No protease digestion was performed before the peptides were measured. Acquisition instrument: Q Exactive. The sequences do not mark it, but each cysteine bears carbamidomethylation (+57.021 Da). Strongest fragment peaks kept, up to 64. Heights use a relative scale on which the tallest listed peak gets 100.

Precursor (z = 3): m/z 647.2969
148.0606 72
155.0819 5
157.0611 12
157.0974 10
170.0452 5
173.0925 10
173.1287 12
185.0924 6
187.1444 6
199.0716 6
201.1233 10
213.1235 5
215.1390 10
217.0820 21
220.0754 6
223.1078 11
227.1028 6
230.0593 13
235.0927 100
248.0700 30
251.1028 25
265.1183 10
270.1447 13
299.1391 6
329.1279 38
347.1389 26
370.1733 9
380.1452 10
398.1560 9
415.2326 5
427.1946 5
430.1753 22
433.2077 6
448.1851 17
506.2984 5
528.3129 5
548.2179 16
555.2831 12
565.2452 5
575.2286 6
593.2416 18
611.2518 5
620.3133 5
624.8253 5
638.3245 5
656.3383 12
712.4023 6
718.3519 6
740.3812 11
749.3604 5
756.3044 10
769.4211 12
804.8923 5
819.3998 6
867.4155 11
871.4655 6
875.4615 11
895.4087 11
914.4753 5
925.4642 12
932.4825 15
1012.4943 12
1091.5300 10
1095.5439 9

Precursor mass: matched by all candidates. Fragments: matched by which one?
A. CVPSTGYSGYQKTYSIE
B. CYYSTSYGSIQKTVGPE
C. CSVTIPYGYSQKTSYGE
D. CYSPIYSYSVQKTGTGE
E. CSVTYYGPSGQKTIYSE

Answer: E, CSVTYYGPSGQKTIYSE. The number of matched b and y ions is 2 for A, 1 for B, 4 for C, 1 for D and 11 for E.

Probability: 0.99
Fragment annotation: 148.06: y(1); 155.08: internal GP; 157.10: internal PS-CO; 173.13: internal VT-CO; 185.09: internal PS; 187.14: internal TI-CO; 201.12: internal VT; 215.14: internal TI; 217.08: y(2)-H2O; 220.08: a(2); 223.11: internal YS-CO; 230.06: b(2)-H2O; 235.09: y(2); 248.07: b(2); 251.10: internal YS; 265.12: internal TY; 329.13: b(3)-H2O; 347.14: b(3); 370.17: internal PSGQ; 380.15: y(3)-H2O; 398.16: y(3); 415.23: internal GQKT; 430.18: b(4)-H2O; 448.19: b(4); 506.30: internal KTIY; 555.28: y(10) 2+; 593.24: b(5)-H2O; 611.25: b(5); 740.38: y(6); 756.30: b(6)-H2O; 925.46: y(8); 1012.49: y(9); 1091.53: y(10)-H2O